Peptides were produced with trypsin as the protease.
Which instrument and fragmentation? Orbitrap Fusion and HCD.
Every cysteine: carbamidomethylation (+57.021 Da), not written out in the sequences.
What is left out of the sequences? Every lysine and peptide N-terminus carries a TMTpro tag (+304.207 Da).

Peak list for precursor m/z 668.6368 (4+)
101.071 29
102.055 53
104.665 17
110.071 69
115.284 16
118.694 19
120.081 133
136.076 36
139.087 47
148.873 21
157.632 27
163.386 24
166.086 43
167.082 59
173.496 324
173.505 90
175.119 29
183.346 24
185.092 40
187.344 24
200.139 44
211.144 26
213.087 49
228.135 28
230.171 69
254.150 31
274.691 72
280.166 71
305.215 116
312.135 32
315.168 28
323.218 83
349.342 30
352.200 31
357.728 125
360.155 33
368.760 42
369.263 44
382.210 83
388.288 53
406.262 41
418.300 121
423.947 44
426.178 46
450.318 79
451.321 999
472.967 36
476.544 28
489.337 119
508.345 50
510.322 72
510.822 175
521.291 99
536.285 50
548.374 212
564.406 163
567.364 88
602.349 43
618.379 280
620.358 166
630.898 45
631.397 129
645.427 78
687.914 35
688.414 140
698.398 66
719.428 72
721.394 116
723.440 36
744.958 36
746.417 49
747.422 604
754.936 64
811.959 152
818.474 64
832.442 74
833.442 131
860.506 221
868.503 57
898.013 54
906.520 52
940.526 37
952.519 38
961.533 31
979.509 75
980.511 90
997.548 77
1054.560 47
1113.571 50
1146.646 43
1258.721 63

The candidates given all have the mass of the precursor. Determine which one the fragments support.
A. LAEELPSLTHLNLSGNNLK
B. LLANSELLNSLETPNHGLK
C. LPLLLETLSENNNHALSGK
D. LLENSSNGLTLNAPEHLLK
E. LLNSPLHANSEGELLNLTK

Candidate A, LAEELPSLTHLNLSGNNLK. The number of matched b and y ions is 15 for A, 4 for B, 3 for C, 4 for D and 3 for E.

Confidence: high
What each peak is: 102.06: immonium E, 110.07: immonium H, 167.08: int PS-18, 185.09: int PS, 200.14: int LN-28, 211.14: int LP, 228.14: int LN, 305.22: intact tag, 315.17: int NLS, 352.20: int LTH, 418.30: b1, 451.32: y1, 489.34: b2, 536.29: int PSLTH, 564.41: y2, 618.38: b3, 698.40: b10(2+), 719.43: a4, 747.42: b4, 754.94: b11(2+), 811.96: b12(2+), 860.51: b5, 868.50: b13(2+), 898.01: y14-17(2+), 906.52: y14(2+), 940.53: b15(2+), 997.55: b16(2+), 1146.65: y8-17, 1258.72: b9